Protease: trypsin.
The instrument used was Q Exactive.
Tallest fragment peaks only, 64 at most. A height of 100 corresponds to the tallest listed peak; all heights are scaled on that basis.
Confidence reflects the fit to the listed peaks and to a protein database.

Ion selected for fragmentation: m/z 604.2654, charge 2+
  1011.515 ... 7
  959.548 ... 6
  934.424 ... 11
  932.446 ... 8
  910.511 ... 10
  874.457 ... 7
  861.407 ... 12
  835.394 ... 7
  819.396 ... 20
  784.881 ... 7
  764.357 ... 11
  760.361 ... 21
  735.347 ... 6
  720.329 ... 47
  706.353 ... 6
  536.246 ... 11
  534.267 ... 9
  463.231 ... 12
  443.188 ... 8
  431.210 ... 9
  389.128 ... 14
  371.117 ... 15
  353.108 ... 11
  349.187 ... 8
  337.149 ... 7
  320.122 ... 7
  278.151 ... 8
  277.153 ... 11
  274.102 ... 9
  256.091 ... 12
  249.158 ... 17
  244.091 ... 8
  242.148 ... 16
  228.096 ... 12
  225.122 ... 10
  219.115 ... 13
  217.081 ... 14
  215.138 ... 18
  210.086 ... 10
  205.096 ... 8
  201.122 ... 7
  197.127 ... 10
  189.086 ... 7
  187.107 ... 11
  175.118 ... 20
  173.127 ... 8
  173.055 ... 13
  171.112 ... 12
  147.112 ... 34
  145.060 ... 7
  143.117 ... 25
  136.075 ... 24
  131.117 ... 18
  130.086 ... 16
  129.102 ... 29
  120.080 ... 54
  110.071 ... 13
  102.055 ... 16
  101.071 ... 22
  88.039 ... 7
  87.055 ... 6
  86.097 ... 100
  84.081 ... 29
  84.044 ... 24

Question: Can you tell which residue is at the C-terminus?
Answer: Residue: lysine (K).

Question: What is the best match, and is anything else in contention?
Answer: N[Deamidated]GTDVDAANAMK [98%]

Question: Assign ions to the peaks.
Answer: 84.081 -> Imm-K-17, 87.055 -> Imm-N, 88.039 -> a(1), 129.102 -> y(1)-18, 130.086 -> y(1)-17, 145.060 -> a(2), 147.112 -> y(1), 173.055 -> b(2), 256.091 -> b(3)-18, 274.102 -> b(3), 278.151 -> y(2), 349.187 -> y(3), 371.117 -> b(4)-18, 389.128 -> b(4), 463.231 -> y(4), 534.267 -> y(5), 720.329 -> y(7), 819.396 -> y(8), 934.424 -> y(9)

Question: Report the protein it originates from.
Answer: Caspase-3 (CAS3, B6D3J2), residues 4 to 15; the same sequence is also encoded elsewhere (other genes: 1).

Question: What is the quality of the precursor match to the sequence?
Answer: theoretical_mz=604.2666; error=-2.0 ppm.

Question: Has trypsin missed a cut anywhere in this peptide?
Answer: No, none.